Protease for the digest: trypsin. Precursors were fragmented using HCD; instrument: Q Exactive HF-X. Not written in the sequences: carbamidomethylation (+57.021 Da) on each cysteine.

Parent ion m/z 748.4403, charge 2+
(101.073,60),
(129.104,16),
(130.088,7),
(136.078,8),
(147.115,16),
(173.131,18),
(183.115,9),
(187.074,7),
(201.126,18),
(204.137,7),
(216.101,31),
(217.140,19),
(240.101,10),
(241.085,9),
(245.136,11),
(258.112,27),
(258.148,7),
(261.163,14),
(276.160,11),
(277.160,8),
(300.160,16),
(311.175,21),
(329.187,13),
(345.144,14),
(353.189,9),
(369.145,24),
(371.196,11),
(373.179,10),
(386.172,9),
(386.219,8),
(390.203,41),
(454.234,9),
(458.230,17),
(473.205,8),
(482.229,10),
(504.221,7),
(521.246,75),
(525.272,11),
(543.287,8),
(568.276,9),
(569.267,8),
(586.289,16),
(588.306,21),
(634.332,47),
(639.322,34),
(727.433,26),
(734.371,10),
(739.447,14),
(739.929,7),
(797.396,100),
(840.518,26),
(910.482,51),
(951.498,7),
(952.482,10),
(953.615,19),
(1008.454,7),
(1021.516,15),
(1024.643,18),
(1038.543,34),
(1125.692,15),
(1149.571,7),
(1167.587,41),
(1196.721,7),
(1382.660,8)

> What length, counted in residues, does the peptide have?
15 amino acid residues.

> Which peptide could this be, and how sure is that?
EGLATAIIGRPNVGK
Reliability: 0.99

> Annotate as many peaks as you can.
y1-H2O at 129.104, y1-NH3 at 130.088, y1 at 147.115, b2 at 187.074, y2 at 204.137, b3 at 300.160, b4-H2O at 353.189, b4 at 371.196, b5-H2O at 454.234, b6-H2O at 525.272, b6 at 543.287, y7 at 727.433, p-H2O^2 at 739.447, p-NH3^2 at 739.929, y8 at 840.518, y10 at 1024.643, y11 at 1125.692, y12 at 1196.721
Likely also present: LSQEQIYIMNEK (2+), giving b2 at 201.126, y2 at 276.160, b3 at 329.187, y3 at 390.203, b4 at 458.230, y4 at 521.246, b5 at 586.289, y5 at 634.332, y6 at 797.396, y7 at 910.482, y8 at 1038.543, y9 at 1167.587